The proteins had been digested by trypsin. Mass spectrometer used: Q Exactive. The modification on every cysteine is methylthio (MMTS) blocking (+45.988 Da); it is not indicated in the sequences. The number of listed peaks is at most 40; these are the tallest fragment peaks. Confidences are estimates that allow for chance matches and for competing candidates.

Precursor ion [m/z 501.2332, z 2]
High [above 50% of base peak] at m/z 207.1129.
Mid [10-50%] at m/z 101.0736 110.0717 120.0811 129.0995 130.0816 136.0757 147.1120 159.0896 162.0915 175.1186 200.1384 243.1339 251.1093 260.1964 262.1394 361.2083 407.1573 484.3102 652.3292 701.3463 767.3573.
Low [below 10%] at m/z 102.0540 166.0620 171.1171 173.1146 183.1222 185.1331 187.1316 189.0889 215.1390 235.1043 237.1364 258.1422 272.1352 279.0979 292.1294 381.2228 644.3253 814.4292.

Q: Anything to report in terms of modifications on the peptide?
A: None.

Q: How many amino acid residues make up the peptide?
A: 8 amino acid residues.

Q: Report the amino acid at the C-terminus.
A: Lysine [K].

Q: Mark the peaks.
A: {"120.0811": "imm F", "136.0757": "imm Y", "147.1120": "y1", "207.1129": "a2", "235.1043": "b2", "262.1394": "y2", "279.0979": "int. DY", "292.1294": "int. YQ", "361.2083": "y3", "407.1573": "int. DYQ", "652.3292": "y5", "767.3573": "y6"}

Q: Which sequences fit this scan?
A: SFDYQVDK
Certainty: 99%